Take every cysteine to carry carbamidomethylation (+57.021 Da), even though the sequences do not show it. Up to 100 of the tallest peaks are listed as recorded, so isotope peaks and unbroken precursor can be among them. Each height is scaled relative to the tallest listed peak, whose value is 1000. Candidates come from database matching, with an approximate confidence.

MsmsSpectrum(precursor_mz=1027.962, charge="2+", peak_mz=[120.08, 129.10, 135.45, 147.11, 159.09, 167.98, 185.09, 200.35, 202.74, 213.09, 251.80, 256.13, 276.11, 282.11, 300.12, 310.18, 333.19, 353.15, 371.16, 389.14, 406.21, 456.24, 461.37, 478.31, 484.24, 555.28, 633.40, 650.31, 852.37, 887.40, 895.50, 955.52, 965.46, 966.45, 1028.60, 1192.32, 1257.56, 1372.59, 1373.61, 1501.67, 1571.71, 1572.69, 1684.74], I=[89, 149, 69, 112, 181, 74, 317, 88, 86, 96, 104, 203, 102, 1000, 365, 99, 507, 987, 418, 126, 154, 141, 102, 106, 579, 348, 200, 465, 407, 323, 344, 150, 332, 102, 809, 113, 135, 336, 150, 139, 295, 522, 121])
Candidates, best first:
- DPSALAQDYELSDWMWK (confidence 99%)
Theoretical neutral mass: 2053.9091 Da
Bond coverage: 12 of 16
Order not fixed by the main ion series: D1-P2, Y9-E10, S12-D13, W14-M15
Labelled peaks:
129.10	y1-H2O
147.11	y1
159.09	imm W
185.09	a2
213.09	b2
256.13	PSA internal
282.11	b3-H2O
300.12	b3
333.19	y2
353.15	b4-H2O
371.16	b4
456.24	a5
484.24	b5
555.28	b6
650.31	y4
852.37	y6
965.46	y7
1257.56	y9
1372.59	y10
1571.71	y12
1684.74	y13

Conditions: The study's record names Spodoptera frugiperda and Trichoplusia ni. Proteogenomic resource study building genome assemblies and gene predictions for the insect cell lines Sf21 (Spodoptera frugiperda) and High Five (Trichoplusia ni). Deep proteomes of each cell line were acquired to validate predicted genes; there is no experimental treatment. The sample: strain: High Five; material: cells; extract: tryptic peptides, high pH reversed-phase prefractionated; method: MaxQuant Andromeda peak list, HCD FTMS. Enzymatic digestion was performed using trypsin. Peaks come from MaxQuant's processed lists, in which most multiply charged fragments are given as 1+.